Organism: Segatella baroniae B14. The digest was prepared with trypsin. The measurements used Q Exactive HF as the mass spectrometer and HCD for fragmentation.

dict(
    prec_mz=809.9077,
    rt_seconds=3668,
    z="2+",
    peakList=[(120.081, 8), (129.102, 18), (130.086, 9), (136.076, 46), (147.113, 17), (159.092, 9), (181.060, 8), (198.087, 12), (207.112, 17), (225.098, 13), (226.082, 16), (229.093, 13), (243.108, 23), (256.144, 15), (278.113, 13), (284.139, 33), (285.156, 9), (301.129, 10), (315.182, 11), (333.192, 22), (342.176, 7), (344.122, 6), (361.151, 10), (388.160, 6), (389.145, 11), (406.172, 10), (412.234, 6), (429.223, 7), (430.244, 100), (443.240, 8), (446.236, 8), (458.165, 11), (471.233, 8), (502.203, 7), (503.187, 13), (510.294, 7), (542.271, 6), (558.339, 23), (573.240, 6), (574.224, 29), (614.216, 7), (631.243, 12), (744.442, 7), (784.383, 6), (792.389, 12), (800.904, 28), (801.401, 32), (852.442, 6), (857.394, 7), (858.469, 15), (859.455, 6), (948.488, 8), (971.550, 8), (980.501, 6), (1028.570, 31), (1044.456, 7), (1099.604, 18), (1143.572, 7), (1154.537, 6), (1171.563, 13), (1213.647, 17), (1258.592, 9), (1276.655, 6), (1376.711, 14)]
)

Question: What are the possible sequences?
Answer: QNYNAGLNWKPWK, near certain

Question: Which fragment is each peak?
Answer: 129.102 = y1-18, 130.086 = y1-17, 136.076 = immonium Y, 147.113 = y1, 159.092 = immonium W, 225.098 = b2-18, 226.082 = b2-17, 243.108 = b2, 256.144 = int PW-28, 278.113 = int NY, 284.139 = int PW, 285.156 = int GLN, 301.129 = int NW, 315.182 = y2-18, 333.192 = y2, 388.160 = b3-18, 389.145 = b3-17, 406.172 = b3, 412.234 = y3-18, 429.223 = int NWK, 430.244 = y3, 471.233 = int GLNW, 502.203 = b4-18, 503.187 = b4-17, 558.339 = y4, 573.240 = b5-18, 574.224 = b5-17, 631.243 = b6-17, 800.904 = p-18^2, 801.401 = p-17^2, 857.394 = b8-18, 858.469 = y6, 971.550 = y7, 1028.570 = y8, 1044.456 = b9-17, 1099.604 = y9, 1171.563 = b10-18, 1213.647 = y10, 1376.711 = y11
Another precursor seems to contribute: SFQDYQDNIYSIK (2+, m/z 810.88): 510.294 = y4, 852.442 = y7, 980.501 = y8, 1143.572 = y9, 1258.592 = y10